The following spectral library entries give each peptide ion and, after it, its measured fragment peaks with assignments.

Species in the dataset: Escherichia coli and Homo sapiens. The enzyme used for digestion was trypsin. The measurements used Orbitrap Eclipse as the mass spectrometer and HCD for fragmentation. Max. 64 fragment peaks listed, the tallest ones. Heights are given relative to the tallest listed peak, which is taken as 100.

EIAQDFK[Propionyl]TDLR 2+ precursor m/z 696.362
- 101.071,8 immonium Q
- 110.071,6
- 120.081,15 immonium F
- 129.066,8
- 129.102,13
- 136.076,13
- 140.107,25
- 147.113,5
- 175.119,26 y1
- 183.076,9
- 197.128,24
- 200.103,22
- 215.139,100 a2
- 221.129,7
- 225.123,11 b2-H2O
- 243.134,25 b2
- 244.093,13
- 268.166,5
- 288.203,73 y2
- 296.161,14 b3-H2O
- 298.104,10
- 313.187,9 internal IAQ
- 314.171,6 b3
- 315.130,17 internal AQD
- 403.230,11 y3
- 504.278,20 y4
- 505.281,25
- 531.777,10
- 532.279,13
- 540.248,5
- 558.784,10
- 559.284,17
- 574.293,6
- 584.378,6
- 688.399,11 y5
- 689.402,21
- 690.404,23
- 726.426,11
- 735.345,7
- 816.410,6
- 835.466,10 y6
- 836.469,32
- 837.472,45
- 849.446,7
- 923.457,7
- 950.493,9 y7
- 951.496,41
- 952.498,76
- 953.501,84
- 1009.542,7
- 1062.534,9
- 1063.536,15
- 1064.534,18
- 1079.552,10
- 1080.556,24
- 1081.559,39
- 1117.564,8
- 1134.576,5
- 1135.571,6
- 1147.570,6
- 1150.591,13
- 1151.593,45
- 1152.596,93
- 1309.634,7
Conf.: probable

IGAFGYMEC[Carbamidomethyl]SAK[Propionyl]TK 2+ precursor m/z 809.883
- 110.071,13
- 120.081,38 immonium F
- 129.102,29 y1-H2O
- 136.075,100 immonium Y
- 140.107,40
- 143.118,35 a2
- 147.113,21 y1
- 169.133,11
- 171.113,51 b2
- 175.119,14
- 181.550,15
- 197.128,11
- 201.123,13
- 226.155,11
- 242.150,37 b3
- 244.165,49
- 248.160,11 y2
- 276.135,11 internal GAF
- 279.098,17
- 312.178,14
- 314.171,12
- 341.182,11
- 345.213,36
- 355.198,17
- 361.223,10
- 389.149,10
- 423.199,11
- 432.282,15 y3
- 444.228,19
- 454.266,21
- 460.224,13
- 515.283,19
- 531.314,23
- 558.292,20
- 563.286,31
- 573.271,11
- 579.281,32
- 586.804,13
- 630.382,11
- 634.329,11
- 650.318,14
- 717.394,12
- 731.396,13
- 750.382,14 y6
- 751.384,17
- 759.425,12
- 871.488,12
- 879.423,20 y7
- 880.426,23 y7 isotope
- 919.461,51
- 935.486,14
- 1010.464,20 y8
- 1011.467,32
- 1018.523,13
- 1032.574,11
- 1084.562,13
- 1115.576,42
- 1161.619,13
- 1172.597,46
- 1174.529,14
- 1230.549,13 y10
- 1231.552,38
- 1287.625,36
- 1345.739,9
Conf.: probable